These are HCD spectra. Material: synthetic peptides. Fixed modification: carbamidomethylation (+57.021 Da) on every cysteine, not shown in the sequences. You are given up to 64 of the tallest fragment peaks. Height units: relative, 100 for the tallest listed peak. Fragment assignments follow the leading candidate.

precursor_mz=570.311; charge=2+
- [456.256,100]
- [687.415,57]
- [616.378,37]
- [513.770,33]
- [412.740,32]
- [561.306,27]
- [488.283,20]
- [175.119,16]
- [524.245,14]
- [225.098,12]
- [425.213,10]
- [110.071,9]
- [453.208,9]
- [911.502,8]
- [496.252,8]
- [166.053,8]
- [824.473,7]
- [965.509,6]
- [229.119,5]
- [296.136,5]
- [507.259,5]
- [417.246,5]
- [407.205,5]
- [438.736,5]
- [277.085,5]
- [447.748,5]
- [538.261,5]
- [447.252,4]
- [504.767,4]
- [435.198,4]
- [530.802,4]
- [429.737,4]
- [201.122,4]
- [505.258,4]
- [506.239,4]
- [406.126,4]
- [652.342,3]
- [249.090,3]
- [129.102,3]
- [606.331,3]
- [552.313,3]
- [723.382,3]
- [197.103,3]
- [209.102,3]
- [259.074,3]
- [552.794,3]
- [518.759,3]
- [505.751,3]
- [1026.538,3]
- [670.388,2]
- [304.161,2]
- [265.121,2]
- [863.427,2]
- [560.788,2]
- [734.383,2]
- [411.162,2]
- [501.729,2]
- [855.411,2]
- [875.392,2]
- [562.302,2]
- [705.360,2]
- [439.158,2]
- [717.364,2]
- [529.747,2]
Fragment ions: 110.071: H immonium, 175.119: y1, 197.103: int. SH-CO, 201.122: a2, 209.102: int. HA, 225.098: int. SH, 229.119: b2, 296.136: int. SHA, 304.161: y2, 411.162: int. DSHA, 412.740: y7++, 417.246: y3, 425.213: a4, 435.198: b4-H2O, 447.252: y8-H2O++, 447.748: y8-NH3++, 453.208: b4, 456.256: y8++, 488.283: y4, 496.252: a5, 504.767: y9-H2O++, 505.258: y9-NH3++, 506.239: b5-H2O, 513.770: y9++, 524.245: b5, 561.306: parent-H2O++, 616.378: y5, 652.342: b6, 670.388: y6-NH3, 687.415: y6, 723.382: b7, 824.473: y7, 911.502: y8, 965.509: b9, 1026.538: y9
Assignment: LDSHAKALER
Reliability: secure, 99%
Modifications: none
Formula: C48H82N16O16
Calculated monoisotopic mass: 1138.6095 Da
Matched intensity: 84%
Order not fixed by the main ion series: none